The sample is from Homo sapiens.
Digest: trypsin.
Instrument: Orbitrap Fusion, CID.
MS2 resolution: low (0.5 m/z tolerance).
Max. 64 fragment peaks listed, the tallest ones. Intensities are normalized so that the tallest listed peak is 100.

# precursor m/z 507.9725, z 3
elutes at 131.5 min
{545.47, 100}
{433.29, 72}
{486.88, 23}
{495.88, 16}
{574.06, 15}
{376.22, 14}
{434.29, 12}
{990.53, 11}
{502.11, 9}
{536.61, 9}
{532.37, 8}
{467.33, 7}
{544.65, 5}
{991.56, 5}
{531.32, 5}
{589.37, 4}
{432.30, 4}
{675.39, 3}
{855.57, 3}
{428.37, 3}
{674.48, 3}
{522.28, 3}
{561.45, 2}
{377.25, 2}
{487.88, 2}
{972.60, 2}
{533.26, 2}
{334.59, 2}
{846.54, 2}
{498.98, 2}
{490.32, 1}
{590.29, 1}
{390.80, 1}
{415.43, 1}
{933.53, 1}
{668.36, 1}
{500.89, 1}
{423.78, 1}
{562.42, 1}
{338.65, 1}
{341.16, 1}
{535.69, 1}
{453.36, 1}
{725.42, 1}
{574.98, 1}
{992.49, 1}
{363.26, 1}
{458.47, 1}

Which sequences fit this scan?
[TMT6plex]-FLALGDSGVGK[TMT6plex]
Est. probability: 0.99

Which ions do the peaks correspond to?
* 376.22 = y(1)
* 377.25 = b(1)
* 433.29 = y(2)
* 434.29 = y(2)+i
* 467.33 = b(7)^2
* 486.88 = b(8)-18^2
* 495.88 = b(8)^2
* 502.11 = parent-18^3
* 532.37 = y(3)
* 533.26 = y(3)+i
* 545.47 = b(9)^2
* 561.45 = b(3)
* 562.42 = b(3)+i
* 574.06 = b(10)^2
* 589.37 = y(4)
* 590.29 = y(4)+i
* 674.48 = b(4)
* 933.53 = b(7)
* 990.53 = b(8)
* 991.56 = b(8)+i

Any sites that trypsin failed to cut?
Count: 0.

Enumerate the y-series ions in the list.
y1, y2, y3 and y4.

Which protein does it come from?
Ras-related protein Rab-27A (RAB27A, P51159), residues 12 to 22.

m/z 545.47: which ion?
m/z 545.47 is due to b(9)^2, that is, the first 9 residues (FLALGDSGV), charge 2+.